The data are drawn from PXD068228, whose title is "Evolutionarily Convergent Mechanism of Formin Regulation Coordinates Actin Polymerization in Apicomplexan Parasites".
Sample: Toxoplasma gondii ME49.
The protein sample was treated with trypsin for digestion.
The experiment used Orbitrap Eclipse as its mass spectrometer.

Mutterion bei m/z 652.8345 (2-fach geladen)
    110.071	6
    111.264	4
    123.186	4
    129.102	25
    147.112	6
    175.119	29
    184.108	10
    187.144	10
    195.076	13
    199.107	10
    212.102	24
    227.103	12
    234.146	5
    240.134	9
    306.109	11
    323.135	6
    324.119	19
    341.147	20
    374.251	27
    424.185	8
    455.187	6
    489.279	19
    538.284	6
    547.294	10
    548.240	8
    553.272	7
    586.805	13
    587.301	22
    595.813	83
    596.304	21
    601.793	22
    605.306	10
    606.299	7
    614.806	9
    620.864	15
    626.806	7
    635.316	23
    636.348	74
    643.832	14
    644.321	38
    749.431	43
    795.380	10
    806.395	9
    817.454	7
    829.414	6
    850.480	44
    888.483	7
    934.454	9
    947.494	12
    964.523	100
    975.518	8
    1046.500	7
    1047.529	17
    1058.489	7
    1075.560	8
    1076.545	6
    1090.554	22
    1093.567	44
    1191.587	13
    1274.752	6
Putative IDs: {"NPENTIFDAKR": "almost certain"}
Formula: C56H89N17O19
Explained intensity: 66%
Backbone bonds with an ion: 9 of 10
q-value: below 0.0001
From protein: Heat shock protein HSP70 (HSP70, A0A125YXI9)
Position in protein: 62-72
Species: Toxoplasma gondii
Ions assigned:
- y1, 175.119
- a2, 184.108
- b2-NH3, 195.076
- PE-CO internal, 199.107
- b2, 212.102
- PE internal, 227.103
- b3-H2O, 323.135
- b3-NH3, 324.119
- b3, 341.147
- y3, 374.251
- b4, 455.187
- y4, 489.279
- y9-H2O++, 538.284
- y10-H2O++, 586.805
- y10-NH3++, 587.301
- y10++, 595.813
- y5, 636.348
- p-H2O++, 643.832
- p-NH3++, 644.321
- y6, 749.431
- y7, 850.480
- y8-NH3, 947.494
- y8, 964.523
- y9-H2O, 1075.560
- y9-NH3, 1076.545
- y9, 1093.567